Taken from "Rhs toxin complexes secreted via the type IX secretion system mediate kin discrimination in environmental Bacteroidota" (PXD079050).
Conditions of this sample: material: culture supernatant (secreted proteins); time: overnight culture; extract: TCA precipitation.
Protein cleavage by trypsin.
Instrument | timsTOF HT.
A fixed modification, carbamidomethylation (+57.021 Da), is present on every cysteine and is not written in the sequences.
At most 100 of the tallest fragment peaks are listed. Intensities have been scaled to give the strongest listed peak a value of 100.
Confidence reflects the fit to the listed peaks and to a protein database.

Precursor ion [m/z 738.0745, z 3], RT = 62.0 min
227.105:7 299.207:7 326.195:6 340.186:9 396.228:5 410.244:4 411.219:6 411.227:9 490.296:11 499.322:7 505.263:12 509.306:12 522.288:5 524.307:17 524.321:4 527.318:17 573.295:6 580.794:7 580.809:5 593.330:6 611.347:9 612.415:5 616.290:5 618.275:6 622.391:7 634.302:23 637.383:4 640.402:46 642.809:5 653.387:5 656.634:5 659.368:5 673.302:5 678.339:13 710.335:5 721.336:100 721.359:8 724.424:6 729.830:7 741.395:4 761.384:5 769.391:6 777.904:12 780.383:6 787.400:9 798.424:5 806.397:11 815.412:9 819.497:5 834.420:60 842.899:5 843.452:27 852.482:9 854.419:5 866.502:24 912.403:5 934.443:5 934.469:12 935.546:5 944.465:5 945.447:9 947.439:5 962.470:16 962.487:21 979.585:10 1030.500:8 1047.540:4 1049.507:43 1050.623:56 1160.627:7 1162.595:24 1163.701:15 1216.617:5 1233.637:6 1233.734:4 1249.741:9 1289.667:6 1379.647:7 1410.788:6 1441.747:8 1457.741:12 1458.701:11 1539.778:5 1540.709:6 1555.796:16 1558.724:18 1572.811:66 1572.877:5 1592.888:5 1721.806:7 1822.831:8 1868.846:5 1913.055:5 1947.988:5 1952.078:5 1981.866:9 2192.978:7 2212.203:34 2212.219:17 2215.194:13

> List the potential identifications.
{"VGGISILPELALSQLSEEQTK": "very high, 99%"}

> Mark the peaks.
340.186 int(LPE), 396.228 b5-H2O, 411.227 int(PELA), 499.322 a6, 505.263 y4, 509.306 b6-H2O, 524.307 int(PELAL), 527.318 b6, 573.295 y10-NH3++, 616.290 y5-H2O, 622.391 b7-H2O, 634.302 y5, 640.402 b7, 721.336 y6, 777.904 y14-H2O++, 834.420 y7, 843.452 y15++, 866.502 b9, 944.465 y8-H2O, 945.447 y8-NH3, 962.487 y8, 979.585 b10, 1049.507 y9, 1050.623 b11, 1162.595 y10, 1163.701 b12, 1216.617 y11-NH3, 1233.637 y11, 1457.741 y13-H2O, 1555.796 y14-NH3, 1572.811 y14, 2212.203 precursor